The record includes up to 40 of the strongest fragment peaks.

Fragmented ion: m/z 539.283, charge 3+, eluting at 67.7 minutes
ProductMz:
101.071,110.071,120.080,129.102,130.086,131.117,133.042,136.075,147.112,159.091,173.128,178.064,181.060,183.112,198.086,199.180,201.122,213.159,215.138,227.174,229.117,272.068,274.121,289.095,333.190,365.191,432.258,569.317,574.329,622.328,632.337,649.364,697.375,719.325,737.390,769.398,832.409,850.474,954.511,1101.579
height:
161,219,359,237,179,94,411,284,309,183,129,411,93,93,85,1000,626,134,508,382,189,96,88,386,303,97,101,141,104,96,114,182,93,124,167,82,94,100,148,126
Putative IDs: {"LLC[Carbamidomethyl]QFGTVQHVWK": "99%"}
Formula: C75H114N20O18S
Monoisotopic mass: 1614.8341 Da
Matched intensity: 66%
Bond coverage: 8 of 12
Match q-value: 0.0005
Source protein: CD177 antigen (CD177, Q8N6Q3)
Fragment annotation: [(101.07, "immonium Q"), (110.07, "immonium H"), (120.08, "immonium F"), (129.10, "y1-H2O"), (130.09, "y1-NH3"), (133.04, "immonium C(cam)"), (147.11, "y1"), (159.09, "immonium W"), (173.13, "internal TV-CO"), (183.11, "internal TV-H2O"), (199.18, "a2"), (201.12, "internal TV"), (227.17, "b2"), (274.12, "internal LC[Carbamidomethyl]"), (289.10, "internal C[Carbamidomethyl]Q"), (333.19, "y2"), (365.19, "internal VQH"), (432.26, "y3"), (569.32, "y4"), (697.38, "y5"), (954.51, "y8"), (1101.58, "y9")]

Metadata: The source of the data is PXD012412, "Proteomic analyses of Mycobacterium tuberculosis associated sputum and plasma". Organisms in this study: Mycobacterium tuberculosis and Homo sapiens. The sample was digested using trypsin. Acquired on Q Exactive with HCD.